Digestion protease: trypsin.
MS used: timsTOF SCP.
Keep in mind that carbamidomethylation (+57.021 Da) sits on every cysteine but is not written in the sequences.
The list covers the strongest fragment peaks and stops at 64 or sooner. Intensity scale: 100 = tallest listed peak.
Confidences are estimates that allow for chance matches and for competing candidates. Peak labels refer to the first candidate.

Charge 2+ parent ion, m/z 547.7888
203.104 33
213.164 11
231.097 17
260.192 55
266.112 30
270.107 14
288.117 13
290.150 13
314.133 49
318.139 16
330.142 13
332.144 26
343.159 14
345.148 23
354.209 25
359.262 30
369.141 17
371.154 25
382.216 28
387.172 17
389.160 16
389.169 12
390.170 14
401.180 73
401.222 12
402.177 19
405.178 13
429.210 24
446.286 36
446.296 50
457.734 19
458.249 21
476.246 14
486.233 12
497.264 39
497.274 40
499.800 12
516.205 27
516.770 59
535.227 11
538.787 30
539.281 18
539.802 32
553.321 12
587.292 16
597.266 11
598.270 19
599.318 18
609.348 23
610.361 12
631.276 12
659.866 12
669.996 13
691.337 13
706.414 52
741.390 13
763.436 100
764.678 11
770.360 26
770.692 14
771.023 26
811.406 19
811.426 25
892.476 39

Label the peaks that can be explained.
260.192 -> y2, 359.262 -> y3, 446.296 -> y4, 706.414 -> y6, 763.436 -> y7, 382.216 -> y7^2, 892.476 -> y8, 497.264 -> y9^2, 203.104 -> b2, 332.144 -> b3, 389.169 -> b4, 314.133 -> b3-H2O, 371.154 -> b4-H2O, 631.276 -> b6-H2O, 538.787 -> parent-H2O^2, 539.281 -> parent-NH3^2, 270.107 -> int. TEG-H2O, 288.117 -> int. TEG, 405.178 -> int. GPYS

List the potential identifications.
TTEGPYSVLK (99%)

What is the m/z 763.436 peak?
The ion y7 gives the peak at m/z 763.436; it corresponds to the last 7 residues (GPYSVLK), charge 1+.

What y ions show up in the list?
y2, y3, y4, y6, y7, y8 and y9.